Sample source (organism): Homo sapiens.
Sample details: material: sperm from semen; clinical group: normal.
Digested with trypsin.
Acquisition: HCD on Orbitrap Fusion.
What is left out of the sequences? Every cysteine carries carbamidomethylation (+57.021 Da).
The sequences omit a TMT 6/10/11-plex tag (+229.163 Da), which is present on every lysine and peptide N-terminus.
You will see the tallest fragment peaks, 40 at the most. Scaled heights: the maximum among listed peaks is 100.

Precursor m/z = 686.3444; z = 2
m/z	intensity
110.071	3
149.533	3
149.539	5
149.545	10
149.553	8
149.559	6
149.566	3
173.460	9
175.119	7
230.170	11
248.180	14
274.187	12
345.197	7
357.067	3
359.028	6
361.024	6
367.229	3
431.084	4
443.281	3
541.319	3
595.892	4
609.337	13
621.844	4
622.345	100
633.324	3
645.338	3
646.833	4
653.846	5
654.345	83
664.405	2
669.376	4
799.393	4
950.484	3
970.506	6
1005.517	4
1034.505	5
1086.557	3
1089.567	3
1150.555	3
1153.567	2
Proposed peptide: GM(+15.99)M(+15.99)STVTEVR
Estimated confidence: 60%
Fragment ions: p-CH4SO++ (654.345), y2+ (274.187), cleaved tag (230.170), y1+ (175.119), b8-CH4SO+ (1034.505)